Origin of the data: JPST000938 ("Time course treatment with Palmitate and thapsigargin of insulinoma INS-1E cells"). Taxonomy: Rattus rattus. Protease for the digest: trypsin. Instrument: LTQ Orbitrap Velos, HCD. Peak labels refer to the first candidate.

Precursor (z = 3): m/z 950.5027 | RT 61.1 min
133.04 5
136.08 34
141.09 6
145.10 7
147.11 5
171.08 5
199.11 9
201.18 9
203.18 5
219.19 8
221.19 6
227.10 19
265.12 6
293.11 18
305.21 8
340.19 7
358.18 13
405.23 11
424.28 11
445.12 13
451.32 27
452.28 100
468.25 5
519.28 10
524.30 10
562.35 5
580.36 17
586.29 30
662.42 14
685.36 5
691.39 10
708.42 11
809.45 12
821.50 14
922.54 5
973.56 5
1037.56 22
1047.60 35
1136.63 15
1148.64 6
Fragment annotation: 452.28 (b1), 1047.60 (y6), 136.08 (imm Y), 586.29 (internal-PLM(ox)LD), 451.32 (y1), 1037.56 (b6), 227.10 (internal-PE), 293.11 (internal-YE), 580.36 (y2), 1136.63 (b7), 662.42 (b3), 821.50 (y4), 358.18 (internal-PLM(ox)), 809.45 (b4), 424.28 (a1), 708.42 (y3), 691.39 (y3-NH3), 524.30 (y6^2+), 199.11 (internal-TP), 305.21 (tag ion), 340.19 (internal-PEL), 265.12 (internal-YE-CO), 1148.64 (y7), 685.36 (internal-PLM(ox)LDV), 562.35 (y2-H2O), 922.54 (b5), 133.04 (imm C(cam)), 973.56 (b6-CH4SO), 468.25 (internal-PELQ)
Interpretation: (itraq8)-FPLM(ox)LDVYELC(cam)TPELQEK(itraq8)
Assignment confidence: 99%
Mods: an iTRAQ 8-plex tag on the N-terminus, oxidation on M4, carbamidomethylation on C11 and an iTRAQ 8-plex tag on K18
Chemical formula: C115[13C]14H205N27[15N]2O38S2
Precursor error: +0.4 ppm
Explained intensity: 85%
From protein: Ubiquitin carboxyl-terminal hydrolase (Usp14, Q5U2N2)
Residues whose order the peaks leave open: P2-L3, Y8-C11, P13-E14